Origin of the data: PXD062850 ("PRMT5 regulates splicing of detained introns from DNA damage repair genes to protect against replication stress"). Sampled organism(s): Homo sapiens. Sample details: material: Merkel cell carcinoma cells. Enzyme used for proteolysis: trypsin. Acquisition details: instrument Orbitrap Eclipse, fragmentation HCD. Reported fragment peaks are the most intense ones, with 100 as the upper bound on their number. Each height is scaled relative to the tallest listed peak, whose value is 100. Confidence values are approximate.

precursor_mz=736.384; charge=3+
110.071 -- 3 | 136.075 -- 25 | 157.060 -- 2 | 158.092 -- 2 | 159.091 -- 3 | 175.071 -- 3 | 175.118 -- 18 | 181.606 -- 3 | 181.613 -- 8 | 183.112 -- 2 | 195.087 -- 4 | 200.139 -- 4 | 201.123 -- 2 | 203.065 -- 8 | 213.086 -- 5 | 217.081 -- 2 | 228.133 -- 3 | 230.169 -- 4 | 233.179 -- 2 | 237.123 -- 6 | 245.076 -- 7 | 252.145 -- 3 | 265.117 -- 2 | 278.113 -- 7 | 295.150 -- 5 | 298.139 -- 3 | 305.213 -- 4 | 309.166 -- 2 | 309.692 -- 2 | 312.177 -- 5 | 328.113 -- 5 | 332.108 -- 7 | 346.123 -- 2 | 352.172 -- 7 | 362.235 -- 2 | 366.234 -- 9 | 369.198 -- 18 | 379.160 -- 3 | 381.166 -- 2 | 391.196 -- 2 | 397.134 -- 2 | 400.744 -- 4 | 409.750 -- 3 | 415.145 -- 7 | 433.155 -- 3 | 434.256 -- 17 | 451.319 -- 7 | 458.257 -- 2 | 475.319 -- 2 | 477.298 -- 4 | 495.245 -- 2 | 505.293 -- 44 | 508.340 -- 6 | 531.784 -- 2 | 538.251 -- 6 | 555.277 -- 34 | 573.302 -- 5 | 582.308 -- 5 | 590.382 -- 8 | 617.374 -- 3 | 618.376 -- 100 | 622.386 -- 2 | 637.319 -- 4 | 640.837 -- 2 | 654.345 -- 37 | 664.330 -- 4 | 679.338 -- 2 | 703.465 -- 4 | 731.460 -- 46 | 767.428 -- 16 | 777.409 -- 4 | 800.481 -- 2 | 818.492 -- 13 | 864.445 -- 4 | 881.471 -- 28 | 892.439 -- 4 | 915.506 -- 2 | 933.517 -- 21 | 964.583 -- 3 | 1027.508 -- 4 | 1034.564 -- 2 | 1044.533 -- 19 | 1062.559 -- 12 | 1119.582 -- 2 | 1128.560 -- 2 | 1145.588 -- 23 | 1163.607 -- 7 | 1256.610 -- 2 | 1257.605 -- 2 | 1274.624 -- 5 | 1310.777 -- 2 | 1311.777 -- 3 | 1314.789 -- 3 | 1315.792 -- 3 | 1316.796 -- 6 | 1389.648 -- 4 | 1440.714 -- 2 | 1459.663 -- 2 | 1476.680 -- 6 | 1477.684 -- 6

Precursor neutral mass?
2206.130 Da, which is the difference m/z − 1.00728 multiplied by 3.

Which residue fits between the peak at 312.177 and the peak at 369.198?
The gap amounts to 57.021; the matching residue is glycine (G) at residue mass 57.021.

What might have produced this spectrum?
  [TMTpro]-EALISDETYNIVWGHR (99%)

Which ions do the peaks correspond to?
H immonium = 110.071, Y immonium = 136.075, y1-NH3 = 158.092, W immonium = 159.091, internal SD-CO = 175.071, y1 = 175.118, internal IS-H2O = 183.112, internal GH = 195.087, internal NI-CO = 200.139, internal IS = 201.123, internal SD = 203.065, internal DE-CO = 217.081, internal NI = 228.133, internal TY-CO = 237.123, internal DE = 245.076, internal TY = 265.117, internal YN = 278.113, y2-NH3 = 295.150, tag ion = 305.213, y2 = 312.177, internal DET-H2O = 328.113, internal SDE = 332.108, internal DET = 346.123, y3-NH3 = 352.172, y3 = 369.198, internal TYN = 379.160, internal WGH = 381.166, internal YNI = 391.196, internal SDET = 433.155, b1 = 434.256, a2 = 477.298, b2 = 505.293, y4-NH3 = 538.251, y4 = 555.277, a3 = 590.382, b3 = 618.376, y5-NH3 = 637.319, y5 = 654.345, a4 = 703.465, b4 = 731.460, y6 = 767.428, b5-H2O = 800.481, b5 = 818.492, y7-NH3 = 864.445, y7 = 881.471, b6-H2O = 915.506, b6 = 933.517, y8-NH3 = 1027.508, a7 = 1034.564, y8 = 1044.533, b7 = 1062.559, y9-NH3 = 1128.560, y9 = 1145.588, b8 = 1163.607, y10-H2O = 1256.610, y10-NH3 = 1257.605, y10 = 1274.624, y11 = 1389.648, b10 = 1440.714, y12-NH3 = 1459.663, y12 = 1476.680, y12 iso1 = 1477.684

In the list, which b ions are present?
b1, b2, b3, b4, b5, b6, b7, b8 and b10.